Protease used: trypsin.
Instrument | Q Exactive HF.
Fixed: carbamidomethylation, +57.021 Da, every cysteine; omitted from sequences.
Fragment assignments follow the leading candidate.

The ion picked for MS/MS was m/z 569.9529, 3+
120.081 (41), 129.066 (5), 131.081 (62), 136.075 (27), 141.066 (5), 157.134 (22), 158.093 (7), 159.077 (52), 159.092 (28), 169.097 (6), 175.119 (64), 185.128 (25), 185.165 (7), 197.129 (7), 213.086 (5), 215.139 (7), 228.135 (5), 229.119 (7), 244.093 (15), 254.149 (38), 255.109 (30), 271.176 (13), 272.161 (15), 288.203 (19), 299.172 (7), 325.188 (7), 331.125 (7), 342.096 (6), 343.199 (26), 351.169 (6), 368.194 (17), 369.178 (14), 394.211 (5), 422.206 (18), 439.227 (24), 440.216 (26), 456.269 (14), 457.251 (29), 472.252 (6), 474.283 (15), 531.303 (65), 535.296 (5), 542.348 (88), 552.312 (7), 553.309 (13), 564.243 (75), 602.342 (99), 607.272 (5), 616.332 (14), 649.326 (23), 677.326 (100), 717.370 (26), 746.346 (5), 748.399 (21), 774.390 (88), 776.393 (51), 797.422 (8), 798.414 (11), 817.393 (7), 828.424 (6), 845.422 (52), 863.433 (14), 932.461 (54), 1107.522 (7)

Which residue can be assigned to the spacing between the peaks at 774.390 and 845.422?
A gap of 71.032 fits alanine (A), residue mass 71.037.

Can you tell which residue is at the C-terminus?
Arginine (R).

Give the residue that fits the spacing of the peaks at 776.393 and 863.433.
The residue mass of serine (S) is 87.032, which matches the gap of 87.040.

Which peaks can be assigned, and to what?
175.119 [y1]; 288.203 [y2]; 474.283 [y3]; 531.303 [y4]; 602.342 [y5]; 717.370 [y6]; 774.390 [y7]; 845.422 [y8]; 932.461 [y9]; 564.243 [b4]; 677.326 [b5]; 776.393 [b6]; 863.433 [b7]; 158.093 [y1-NH3]; 271.176 [y2-NH3]; 456.269 [y3-H2O]; 457.251 [y3-NH3]; 255.109 [b2-NH3]; 649.326 [a5]; 748.399 [a6]; 129.066 [internal-AG]; 131.081 [internal-SA-CO]; 141.066 [internal-SA-H2O]; 159.077 [internal-SA]; 244.093 [internal-AGD]; 331.125 [internal-SAGD]; 136.075 [immonium Y]; 159.092 [immonium W]

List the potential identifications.
DRYELVSAGDAGWLR
P(correct): 0.99

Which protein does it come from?
ATP-binding cassette domain-containing protein (NMQ05_16615, A0ACD4BAR0, Microbacterium maritypicum), residues 223 to 237; it is shared, with other genes numbering 2.

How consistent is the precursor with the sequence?
Against the calculated m/z of 569.9532, the error is -0.4 ppm.